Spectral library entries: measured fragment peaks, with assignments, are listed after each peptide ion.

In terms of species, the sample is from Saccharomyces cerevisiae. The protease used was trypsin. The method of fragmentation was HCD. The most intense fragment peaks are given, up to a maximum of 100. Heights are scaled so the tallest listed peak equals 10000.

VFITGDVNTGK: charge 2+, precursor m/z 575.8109
mz = 101.0716 | I = 366
mz = 102.0555 | I = 315
mz = 104.0533 | I = 704
mz = 110.0718 | I = 2075
mz = 112.0780 | I = 289
mz = 112.0880 | I = 438
mz = 115.0871 | I = 565
mz = 119.0489 | I = 576
mz = 120.0812 | I = 5150 | annotation = immonium F
mz = 129.1024 | I = 2521 | annotation = y1-H2O
mz = 130.0309 | I = 327
mz = 130.0659 | I = 350
mz = 130.0872 | I = 1214 | annotation = y1-NH3
mz = 131.1185 | I = 344
mz = 136.0629 | I = 371
mz = 136.0761 | I = 10000
mz = 143.1185 | I = 3349
mz = 147.1135 | I = 1644 | annotation = y1
mz = 155.0817 | I = 389
mz = 158.0925 | I = 325
mz = 169.1334 | I = 430
mz = 171.1134 | I = 681
mz = 173.0573 | I = 382
mz = 175.1191 | I = 1939
mz = 185.1643 | I = 441
mz = 186.1246 | I = 976 | annotation = y2-H2O
mz = 187.1450 | I = 405
mz = 197.1296 | I = 378
mz = 204.1349 | I = 436 | annotation = y2
mz = 215.1412 | I = 687
mz = 219.1499 | I = 5082 | annotation = a2
mz = 233.0940 | I = 470
mz = 233.1655 | I = 618
mz = 235.1458 | I = 1226
mz = 242.1528 | I = 571
mz = 247.1446 | I = 3208 | annotation = b2
mz = 252.6403 | I = 320
mz = 260.1977 | I = 460
mz = 305.1847 | I = 729 | annotation = y3
mz = 331.1459 | I = 392
mz = 334.1770 | I = 441
mz = 355.0735 | I = 638
mz = 373.1718 | I = 411 | annotation = int TGDV
mz = 401.2216 | I = 362
mz = 419.2261 | I = 784 | annotation = y4
mz = 442.1617 | I = 411
mz = 490.2852 | I = 380
mz = 515.2429 | I = 547
mz = 518.2946 | I = 1018 | annotation = b5
mz = 558.3132 | I = 534
mz = 572.2520 | I = 487
mz = 690.3461 | I = 1772 | annotation = y7
mz = 719.3574 | I = 1857
mz = 753.3536 | I = 427
mz = 791.3932 | I = 4099 | annotation = y8
mz = 818.4263 | I = 1858
mz = 894.4836 | I = 439
mz = 904.4769 | I = 2350 | annotation = y9
mz = 981.5015 | I = 1416
mz = 982.4900 | I = 447
Confidence: 0.99

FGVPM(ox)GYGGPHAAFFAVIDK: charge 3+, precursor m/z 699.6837
mz = 101.0712 | I = 2322
mz = 103.9742 | I = 984
mz = 110.0719 | I = 3342 | annotation = immonium H
mz = 119.8126 | I = 1049
mz = 120.0813 | I = 9613 | annotation = immonium F
mz = 121.4287 | I = 990
mz = 129.1028 | I = 6993 | annotation = y1-H2O
mz = 130.0872 | I = 2718 | annotation = y1-NH3
mz = 136.0771 | I = 4139 | annotation = immonium Y
mz = 144.6058 | I = 1046
mz = 147.1137 | I = 8148 | annotation = y1
mz = 153.1033 | I = 1407
mz = 157.1338 | I = 1947
mz = 160.8662 | I = 1004
mz = 170.0625 | I = 1012
mz = 175.1206 | I = 1358
mz = 181.0977 | I = 1953
mz = 183.1487 | I = 1722
mz = 185.1293 | I = 1505
mz = 185.1659 | I = 1236
mz = 201.1251 | I = 1073
mz = 205.0978 | I = 10000 | annotation = b2
mz = 213.1615 | I = 1184
mz = 228.1370 | I = 1027
mz = 229.1199 | I = 1059
mz = 242.1553 | I = 1092
mz = 244.1670 | I = 2783
mz = 245.0968 | I = 2421
mz = 259.1458 | I = 1204
mz = 262.1418 | I = 7587 | annotation = y2
mz = 366.1827 | I = 972 | annotation = int AFF
mz = 375.1731 | I = 1339
mz = 375.2263 | I = 4205 | annotation = y3
mz = 407.1740 | I = 4447
mz = 410.1310 | I = 1065
mz = 442.6981 | I = 1934
mz = 478.2105 | I = 2386
mz = 513.2776 | I = 7119
mz = 529.3002 | I = 2145
mz = 545.3323 | I = 1464 | annotation = y5
mz = 551.7473 | I = 1797
mz = 577.6285 | I = 1795
mz = 578.3174 | I = 1207
mz = 579.2324 | I = 1622
mz = 587.2744 | I = 1230 | annotation = b6-H2O
mz = 598.6277 | I = 5959 | annotation = y17^3+
mz = 611.2860 | I = 1379
mz = 611.7738 | I = 1238
mz = 625.2849 | I = 2248
mz = 625.7825 | I = 2887
mz = 628.8053 | I = 1268
mz = 647.3105 | I = 2413
mz = 656.4072 | I = 2895
mz = 660.8026 | I = 6171
mz = 665.3594 | I = 1439 | annotation = y13^2+
mz = 669.3737 | I = 2952
mz = 671.3662 | I = 1404
mz = 692.4037 | I = 1481 | annotation = y6
mz = 695.3447 | I = 1307
mz = 710.3356 | I = 2369
mz = 775.4000 | I = 3984 | annotation = y15^2+
mz = 816.9182 | I = 2911
mz = 839.4791 | I = 1634 | annotation = y7
mz = 849.4184 | I = 1752
mz = 865.4510 | I = 3366 | annotation = y17-CH4SO^2+
mz = 865.9459 | I = 4308 | annotation = y17-CH4SO^2+ 13C
mz = 881.5228 | I = 1412
mz = 897.4435 | I = 4183 | annotation = y17^2+
mz = 910.5220 | I = 2221 | annotation = y8
mz = 981.5519 | I = 1795 | annotation = y9
mz = 1185.5817 | I = 1299
Confidence: 0.99

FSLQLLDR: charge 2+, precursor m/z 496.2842
mz = 101.0713 | I = 699 | annotation = immonium Q
mz = 102.0556 | I = 536
mz = 110.0717 | I = 659
mz = 115.0866 | I = 514
mz = 120.0813 | I = 10000 | annotation = immonium F
mz = 123.1185 | I = 549
mz = 129.0657 | I = 547
mz = 129.1031 | I = 1265
mz = 130.0744 | I = 1406
mz = 130.0872 | I = 1671
mz = 131.0710 | I = 934
mz = 136.0762 | I = 3586
mz = 140.1440 | I = 806
mz = 143.1194 | I = 860
mz = 147.1021 | I = 2219
mz = 147.1147 | I = 1202
mz = 149.0822 | I = 729
mz = 158.0692 | I = 728
mz = 159.0930 | I = 548
mz = 162.0924 | I = 900
mz = 175.1198 | I = 4209 | annotation = y1
mz = 179.8567 | I = 592
mz = 183.1485 | I = 561
mz = 185.1652 | I = 923
mz = 199.1815 | I = 1128
mz = 201.1247 | I = 1218 | annotation = int SL
mz = 207.0935 | I = 578
mz = 207.1130 | I = 2812 | annotation = a2
mz = 217.0990 | I = 665 | annotation = b2-H2O
mz = 235.1093 | I = 1584 | annotation = b2
mz = 242.1501 | I = 840 | annotation = int LQ
mz = 255.2080 | I = 1449
mz = 264.4674 | I = 662
mz = 271.1781 | I = 819
mz = 288.2042 | I = 795
mz = 308.0904 | I = 502
mz = 309.5751 | I = 949
mz = 329.0801 | I = 584
mz = 329.1815 | I = 780 | annotation = int SLQ
mz = 390.0030 | I = 495
mz = 401.2899 | I = 3818
mz = 403.2332 | I = 1876 | annotation = y3
mz = 416.6232 | I = 534
mz = 441.8030 | I = 3340
mz = 459.8146 | I = 4561
mz = 477.8240 | I = 2610
mz = 500.3573 | I = 2729
mz = 516.3132 | I = 3218 | annotation = y4
mz = 613.4469 | I = 1219
mz = 627.3476 | I = 1736 | annotation = y5-NH3
mz = 644.3819 | I = 3906 | annotation = y5
mz = 645.3710 | I = 818
mz = 757.4592 | I = 4907 | annotation = y6
mz = 770.4348 | I = 632
mz = 826.4822 | I = 631 | annotation = y7-H2O
mz = 827.5058 | I = 786
mz = 844.4951 | I = 3831 | annotation = y7
Confidence: 0.99

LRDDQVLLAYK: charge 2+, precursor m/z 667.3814
mz = 101.0713 | I = 2043 | annotation = immonium Q
mz = 102.0553 | I = 1508
mz = 110.0718 | I = 6960
mz = 120.0813 | I = 3103
mz = 127.0874 | I = 1161
mz = 129.1026 | I = 7591 | annotation = y1-H2O
mz = 130.0865 | I = 3605 | annotation = y1-NH3
mz = 136.0763 | I = 8048 | annotation = immonium Y
mz = 142.1234 | I = 1325
mz = 147.1135 | I = 7409 | annotation = y1
mz = 149.0453 | I = 2149
mz = 155.0822 | I = 2014
mz = 159.0940 | I = 908
mz = 175.1204 | I = 3057
mz = 183.1503 | I = 1048
mz = 185.0932 | I = 965
mz = 185.1297 | I = 1009
mz = 185.1664 | I = 2042
mz = 186.1245 | I = 1371
mz = 187.1455 | I = 1226
mz = 188.0713 | I = 1089
mz = 197.1071 | I = 871
mz = 197.1300 | I = 2141
mz = 203.1039 | I = 1502
mz = 205.0976 | I = 1030
mz = 221.0869 | I = 2337
mz = 225.0442 | I = 1673
mz = 239.0967 | I = 1028
mz = 240.1343 | I = 865
mz = 251.0293 | I = 803
mz = 285.0139 | I = 1544
mz = 285.0500 | I = 822
mz = 285.1586 | I = 1066
mz = 292.1701 | I = 995
mz = 302.1513 | I = 10000
mz = 310.1776 | I = 4657 | annotation = y2
mz = 341.0195 | I = 6884
mz = 342.0171 | I = 1270
mz = 355.0727 | I = 3055
mz = 359.0306 | I = 9619
mz = 359.1732 | I = 2117
mz = 364.1915 | I = 2041 | annotation = b6^2+
mz = 373.2115 | I = 940
mz = 381.2159 | I = 2879 | annotation = y3
mz = 384.2253 | I = 817
mz = 429.0916 | I = 1956
mz = 485.6115 | I = 830
mz = 487.3020 | I = 2373
mz = 494.2921 | I = 1099 | annotation = y4
mz = 500.2462 | I = 2199 | annotation = b4
mz = 551.7446 | I = 862
mz = 556.2411 | I = 1806
mz = 584.7003 | I = 774
mz = 628.3015 | I = 1265 | annotation = b5
mz = 658.8180 | I = 992
mz = 684.3687 | I = 2094
mz = 727.3739 | I = 4682 | annotation = b6
mz = 728.3653 | I = 1479
mz = 739.3484 | I = 1329
mz = 747.3872 | I = 1708
mz = 756.3527 | I = 901
mz = 823.4291 | I = 1032 | annotation = b7-NH3
mz = 840.4572 | I = 6431 | annotation = b7
mz = 841.4736 | I = 1429
mz = 862.4178 | I = 3163
mz = 885.3773 | I = 1064
mz = 903.4078 | I = 1718
mz = 925.5488 | I = 2204 | annotation = a8
mz = 926.5641 | I = 1115
mz = 953.5509 | I = 3831 | annotation = b8
mz = 967.4618 | I = 1583
mz = 974.4682 | I = 948
mz = 975.4406 | I = 852
mz = 991.4548 | I = 3290
mz = 996.5868 | I = 2727 | annotation = a9
mz = 1010.5632 | I = 1507
mz = 1011.5234 | I = 1094
mz = 1024.5801 | I = 7595 | annotation = b9
mz = 1031.4520 | I = 2754
mz = 1120.4915 | I = 2331
mz = 1159.6604 | I = 1283
mz = 1187.6444 | I = 1688 | annotation = b10
mz = 1188.6685 | I = 1370
mz = 1221.5502 | I = 1067
Confidence: 0.99

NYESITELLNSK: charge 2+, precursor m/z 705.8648
mz = 101.0718 | I = 1143
mz = 102.0556 | I = 1234 | annotation = immonium E
mz = 110.0722 | I = 1312
mz = 120.0722 | I = 605
mz = 120.0807 | I = 2725
mz = 127.0875 | I = 421
mz = 129.1024 | I = 2492 | annotation = y1-H2O
mz = 130.0869 | I = 811 | annotation = y1-NH3
mz = 131.0827 | I = 986
mz = 136.0762 | I = 7506 | annotation = immonium Y
mz = 136.0880 | I = 557
mz = 141.1028 | I = 474
mz = 146.0616 | I = 943
mz = 147.1135 | I = 1259 | annotation = y1
mz = 157.1352 | I = 1859
mz = 159.0770 | I = 985
mz = 159.0925 | I = 716
mz = 162.2795 | I = 483
mz = 169.0980 | I = 544
mz = 169.1342 | I = 520
mz = 171.1123 | I = 429
mz = 173.0932 | I = 1218
mz = 173.1302 | I = 1770 | annotation = int SI-CO
mz = 175.1203 | I = 2083
mz = 185.1630 | I = 450
mz = 186.0871 | I = 467
mz = 199.1801 | I = 474
mz = 200.1395 | I = 663 | annotation = int LN-CO
mz = 201.0883 | I = 1120
mz = 201.1247 | I = 1256 | annotation = int SI
mz = 228.1355 | I = 1031 | annotation = int LN
mz = 233.0940 | I = 1898
mz = 234.1461 | I = 1074 | annotation = y2
mz = 239.7406 | I = 436
mz = 242.0779 | I = 443
mz = 242.1506 | I = 979
mz = 250.1199 | I = 10000 | annotation = a2
mz = 261.0894 | I = 1663 | annotation = b2-NH3
mz = 265.1208 | I = 686 | annotation = int YE-CO
mz = 268.1666 | I = 735
mz = 270.1112 | I = 587
mz = 274.1224 | I = 653
mz = 276.7978 | I = 470
mz = 278.1143 | I = 3991 | annotation = b2
mz = 286.1490 | I = 631
mz = 293.1141 | I = 676 | annotation = int YE
mz = 331.1624 | I = 1020 | annotation = y3-NH3
mz = 339.1734 | I = 485
mz = 341.2209 | I = 484 | annotation = int LLN
mz = 344.1851 | I = 635 | annotation = int ITE
mz = 348.1884 | I = 1966 | annotation = y3
mz = 355.1275 | I = 457
mz = 372.1835 | I = 440
mz = 390.1314 | I = 851 | annotation = b3-NH3
mz = 407.1605 | I = 2262 | annotation = b3
mz = 413.2075 | I = 576
mz = 414.2722 | I = 710
mz = 457.2675 | I = 649 | annotation = int ITEL
mz = 461.2733 | I = 2037 | annotation = y4
mz = 462.2838 | I = 451
mz = 476.1789 | I = 1021 | annotation = b4-H2O
mz = 494.1883 | I = 1027 | annotation = b4
mz = 526.2868 | I = 629
mz = 542.2452 | I = 572
mz = 574.3612 | I = 1898 | annotation = y5
mz = 574.6848 | I = 518
mz = 607.3585 | I = 1222
mz = 611.3021 | I = 620
mz = 655.3300 | I = 935
mz = 657.3943 | I = 534
mz = 676.3400 | I = 510
mz = 678.3616 | I = 831
mz = 697.3835 | I = 507
mz = 703.4016 | I = 1120 | annotation = y6
mz = 742.3591 | I = 1657
mz = 770.4227 | I = 3541
mz = 787.4299 | I = 532 | annotation = y7-NH3
mz = 791.4443 | I = 574
mz = 804.4476 | I = 3354 | annotation = y7
mz = 824.4716 | I = 479
mz = 880.4703 | I = 632
mz = 883.5132 | I = 922
mz = 887.9487 | I = 664
mz = 917.5372 | I = 904 | annotation = y8
mz = 969.4879 | I = 1025
mz = 986.5641 | I = 550 | annotation = y9-H2O
mz = 1004.5703 | I = 3185 | annotation = y9
mz = 1011.5574 | I = 999
mz = 1082.5610 | I = 473
mz = 1089.5464 | I = 629
mz = 1115.6091 | I = 664 | annotation = y10-H2O
mz = 1126.5773 | I = 1058
mz = 1133.5984 | I = 2517 | annotation = y10
mz = 1189.6398 | I = 602
mz = 1212.6187 | I = 617
mz = 1303.6173 | I = 644
Confidence: 0.99